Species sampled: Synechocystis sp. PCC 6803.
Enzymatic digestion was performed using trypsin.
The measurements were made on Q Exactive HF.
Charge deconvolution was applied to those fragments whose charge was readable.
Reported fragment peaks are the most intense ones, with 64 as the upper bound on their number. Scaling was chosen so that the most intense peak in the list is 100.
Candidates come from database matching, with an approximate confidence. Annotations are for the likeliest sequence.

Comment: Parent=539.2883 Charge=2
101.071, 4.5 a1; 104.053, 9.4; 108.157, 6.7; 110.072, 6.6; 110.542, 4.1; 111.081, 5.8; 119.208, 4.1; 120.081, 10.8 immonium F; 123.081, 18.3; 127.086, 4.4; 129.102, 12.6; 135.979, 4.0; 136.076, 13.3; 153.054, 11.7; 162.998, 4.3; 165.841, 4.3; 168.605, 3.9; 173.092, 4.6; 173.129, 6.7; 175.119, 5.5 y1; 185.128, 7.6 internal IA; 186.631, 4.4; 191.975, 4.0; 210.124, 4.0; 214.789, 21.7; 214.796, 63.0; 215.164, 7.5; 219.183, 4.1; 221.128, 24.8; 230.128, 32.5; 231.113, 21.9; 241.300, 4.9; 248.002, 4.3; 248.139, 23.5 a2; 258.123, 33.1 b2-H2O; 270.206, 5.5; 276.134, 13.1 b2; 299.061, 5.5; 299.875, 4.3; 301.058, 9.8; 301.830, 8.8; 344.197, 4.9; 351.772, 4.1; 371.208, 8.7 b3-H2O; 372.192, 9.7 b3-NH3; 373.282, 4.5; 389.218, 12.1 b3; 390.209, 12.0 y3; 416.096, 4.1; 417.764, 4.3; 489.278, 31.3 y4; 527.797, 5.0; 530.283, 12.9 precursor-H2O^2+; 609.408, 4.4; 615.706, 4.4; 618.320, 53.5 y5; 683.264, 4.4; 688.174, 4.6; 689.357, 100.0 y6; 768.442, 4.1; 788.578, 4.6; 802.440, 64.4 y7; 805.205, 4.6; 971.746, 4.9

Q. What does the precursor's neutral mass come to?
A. Computed: 1076.562 Da. Method: (m/z − 1.00728) × 2.

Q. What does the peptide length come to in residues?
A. 9 amino acid residues.

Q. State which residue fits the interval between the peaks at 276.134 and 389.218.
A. The observed gap, 113.084, agrees with the residue mass of leucine or isoleucine (L/I), 113.084.

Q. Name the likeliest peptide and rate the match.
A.
1. QFIAEVQSR, firm

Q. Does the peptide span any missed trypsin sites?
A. It has none.